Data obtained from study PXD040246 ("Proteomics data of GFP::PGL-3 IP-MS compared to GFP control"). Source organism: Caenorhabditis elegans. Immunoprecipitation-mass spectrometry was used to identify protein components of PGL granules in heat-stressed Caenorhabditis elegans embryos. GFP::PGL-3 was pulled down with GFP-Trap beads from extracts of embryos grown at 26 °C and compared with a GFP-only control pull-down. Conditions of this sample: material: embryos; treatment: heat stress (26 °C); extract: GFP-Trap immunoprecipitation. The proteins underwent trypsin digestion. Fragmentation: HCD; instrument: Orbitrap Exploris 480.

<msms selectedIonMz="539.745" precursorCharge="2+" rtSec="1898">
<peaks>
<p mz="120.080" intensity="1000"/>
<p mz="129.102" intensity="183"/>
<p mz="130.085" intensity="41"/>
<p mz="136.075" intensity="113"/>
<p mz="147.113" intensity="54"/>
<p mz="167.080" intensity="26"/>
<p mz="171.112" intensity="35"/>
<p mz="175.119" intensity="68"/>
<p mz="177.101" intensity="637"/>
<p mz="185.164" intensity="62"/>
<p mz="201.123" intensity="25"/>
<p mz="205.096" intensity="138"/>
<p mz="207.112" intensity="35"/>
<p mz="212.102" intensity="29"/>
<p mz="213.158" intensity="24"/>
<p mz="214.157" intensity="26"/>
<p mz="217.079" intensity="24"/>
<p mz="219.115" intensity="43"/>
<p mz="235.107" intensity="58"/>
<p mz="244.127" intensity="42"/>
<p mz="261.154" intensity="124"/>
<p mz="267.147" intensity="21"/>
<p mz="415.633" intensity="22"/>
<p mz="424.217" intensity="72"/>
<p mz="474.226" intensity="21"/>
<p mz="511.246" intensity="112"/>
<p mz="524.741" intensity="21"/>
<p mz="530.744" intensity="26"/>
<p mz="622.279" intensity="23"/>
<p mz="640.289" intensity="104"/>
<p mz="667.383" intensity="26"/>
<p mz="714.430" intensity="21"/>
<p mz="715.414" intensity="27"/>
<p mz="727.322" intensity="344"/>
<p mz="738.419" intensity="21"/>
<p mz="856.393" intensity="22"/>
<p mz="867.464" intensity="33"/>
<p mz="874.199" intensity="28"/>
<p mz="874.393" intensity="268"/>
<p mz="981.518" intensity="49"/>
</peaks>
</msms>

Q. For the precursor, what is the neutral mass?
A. The m/z less the proton mass (1.00728), all multiplied by 2, is 1077.475 Da.

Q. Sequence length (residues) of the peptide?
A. Residue count: 9.

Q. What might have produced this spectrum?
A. {"GFFSESYNK": 0.99}

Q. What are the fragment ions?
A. [(120.080, "imm(F)"), (129.102, "y1-H2O"), (130.085, "y1-NH3"), (136.075, "imm(Y)"), (147.113, "y1"), (177.101, "a2"), (205.096, "b2"), (207.112, "internal-FS-CO"), (217.079, "internal-SE"), (235.107, "internal-FS"), (244.127, "y2-NH3"), (261.154, "y2"), (424.217, "y3"), (511.246, "y4"), (530.744, "parent-H2O²⁺"), (622.279, "y5-H2O"), (640.289, "y5"), (727.322, "y6"), (874.393, "y7")]

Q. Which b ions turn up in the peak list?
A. b2.

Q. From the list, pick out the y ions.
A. y1, y2, y3, y4, y5, y6 and y7.